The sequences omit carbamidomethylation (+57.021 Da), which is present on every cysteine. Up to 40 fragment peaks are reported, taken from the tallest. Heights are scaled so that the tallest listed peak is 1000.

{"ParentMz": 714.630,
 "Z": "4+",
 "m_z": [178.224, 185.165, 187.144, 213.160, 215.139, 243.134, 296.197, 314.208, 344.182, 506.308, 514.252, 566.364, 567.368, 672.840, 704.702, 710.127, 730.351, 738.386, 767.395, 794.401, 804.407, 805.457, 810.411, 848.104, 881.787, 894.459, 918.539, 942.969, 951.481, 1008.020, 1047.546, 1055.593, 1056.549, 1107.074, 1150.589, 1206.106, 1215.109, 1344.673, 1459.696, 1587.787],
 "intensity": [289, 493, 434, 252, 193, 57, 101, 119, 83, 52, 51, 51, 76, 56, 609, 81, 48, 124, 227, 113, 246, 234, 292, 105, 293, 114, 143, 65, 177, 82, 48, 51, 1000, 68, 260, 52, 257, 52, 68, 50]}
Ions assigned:
ion	m/z
a2	185.165
internal TL-CO	187.144
b2	213.160
internal TL	215.139
internal LE	243.134
b3-H2O	296.197
b3	314.208
internal TLE	344.182
y4	506.308
y11²⁺	672.840
y18³⁺	704.702
p-H2O⁴⁺	710.127
y12²⁺	730.351
y19³⁺	738.386
y20³⁺	767.395
y13²⁺	794.401
y7	805.457
y21³⁺	810.411
y22³⁺	848.104
y23³⁺	881.787
y15²⁺	894.459
y8	918.539
y16-NH3²⁺	942.969
y16²⁺	951.481
y17²⁺	1008.020
y18-H2O²⁺	1047.546
y9	1055.593
y18²⁺	1056.549
y19²⁺	1107.074
y20²⁺	1150.589
y21-H2O²⁺	1206.106
y21²⁺	1215.109
y11	1344.673
y12	1459.696
y13	1587.787
Leading candidate: IVTLESTPLNSIKDCEHLGEILAFR
Confidence: high
Other possibilities: none in contention
Molecular formula: C126H207N33O40S | Share of listed intensity explained: 90% | Bond coverage: 16 of 24

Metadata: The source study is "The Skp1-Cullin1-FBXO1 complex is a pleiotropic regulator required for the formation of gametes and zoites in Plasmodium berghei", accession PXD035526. The biological material was derived from Plasmodium berghei anka. The sample: strain: ANKA; extract: anti-HA co-immunoprecipitation.